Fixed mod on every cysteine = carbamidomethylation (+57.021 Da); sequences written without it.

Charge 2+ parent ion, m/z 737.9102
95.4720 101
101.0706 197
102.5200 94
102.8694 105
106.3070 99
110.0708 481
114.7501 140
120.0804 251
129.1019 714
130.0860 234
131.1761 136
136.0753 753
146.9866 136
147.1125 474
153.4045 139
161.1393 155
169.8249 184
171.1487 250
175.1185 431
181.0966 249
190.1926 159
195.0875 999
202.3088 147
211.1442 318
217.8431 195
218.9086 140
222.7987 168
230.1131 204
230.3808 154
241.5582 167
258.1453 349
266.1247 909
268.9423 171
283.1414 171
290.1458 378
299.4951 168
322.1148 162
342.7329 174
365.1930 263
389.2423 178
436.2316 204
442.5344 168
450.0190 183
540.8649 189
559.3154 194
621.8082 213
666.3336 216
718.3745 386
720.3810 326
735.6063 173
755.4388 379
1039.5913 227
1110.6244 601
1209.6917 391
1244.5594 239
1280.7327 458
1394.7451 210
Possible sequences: {"GHAVANGLPVVAVN(deam)R": "near certain"}
Modifications: deamidation on N14
Chemical formula: C64H107N21O19
Precursor mass error: +0.4 ppm
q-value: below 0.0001
Order taken from the database: G1-H2, N6-L8, P9-V10, V11-V13
Peak assignments: 110.07 -> H immonium, 175.12 -> y1, 195.09 -> b2, 266.12 -> b3, 290.15 -> y2, 365.19 -> b4, 436.23 -> b5, 559.32 -> y5, 720.38 -> b8, 755.44 -> y7, 1039.59 -> y10, 1110.62 -> y11, 1209.69 -> y12, 1280.73 -> y13

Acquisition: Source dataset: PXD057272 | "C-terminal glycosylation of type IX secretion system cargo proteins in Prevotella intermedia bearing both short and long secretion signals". Species of origin: Prevotella intermedia ATCC 25611 = DSM 20706. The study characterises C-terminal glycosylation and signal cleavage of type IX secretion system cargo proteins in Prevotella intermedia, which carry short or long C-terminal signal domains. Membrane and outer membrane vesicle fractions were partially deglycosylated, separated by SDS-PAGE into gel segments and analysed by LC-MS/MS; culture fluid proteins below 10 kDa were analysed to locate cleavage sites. Conditions of this sample: strain: ATCC 25611; medium: brain-heart infusion and tryptic soy broth with hemin, vitamin K and cysteine; time: 24 h growth. Protease used: trypsin. For these measurements the instrument was Orbitrap Fusion Lumos.